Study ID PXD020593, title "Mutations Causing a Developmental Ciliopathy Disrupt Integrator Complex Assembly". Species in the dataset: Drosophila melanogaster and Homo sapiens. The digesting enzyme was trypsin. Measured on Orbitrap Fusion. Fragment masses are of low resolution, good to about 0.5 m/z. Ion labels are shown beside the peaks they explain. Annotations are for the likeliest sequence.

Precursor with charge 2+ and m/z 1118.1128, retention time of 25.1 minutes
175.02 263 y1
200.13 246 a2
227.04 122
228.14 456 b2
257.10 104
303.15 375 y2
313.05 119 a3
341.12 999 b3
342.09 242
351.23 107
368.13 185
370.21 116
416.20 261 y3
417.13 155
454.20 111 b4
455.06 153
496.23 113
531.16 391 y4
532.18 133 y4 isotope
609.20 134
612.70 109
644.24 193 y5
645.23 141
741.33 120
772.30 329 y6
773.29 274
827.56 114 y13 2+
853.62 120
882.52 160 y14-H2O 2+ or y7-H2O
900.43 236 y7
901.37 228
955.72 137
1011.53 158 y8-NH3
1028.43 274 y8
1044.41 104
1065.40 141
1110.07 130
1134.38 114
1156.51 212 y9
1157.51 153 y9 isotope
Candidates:
- NLLLQQQQLQQQQLDIQR | confident, 99%
Elemental formula: C95H163N31O31; Calculated monoisotopic mass: 2234.2131 Da; Precursor mass error: -0.9 ppm; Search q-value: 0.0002; Protein's organism: Drosophila melanogaster; Neutral mass: 2234.211 Da; Order not fixed by the main ion series: N1-L2, Q6-L9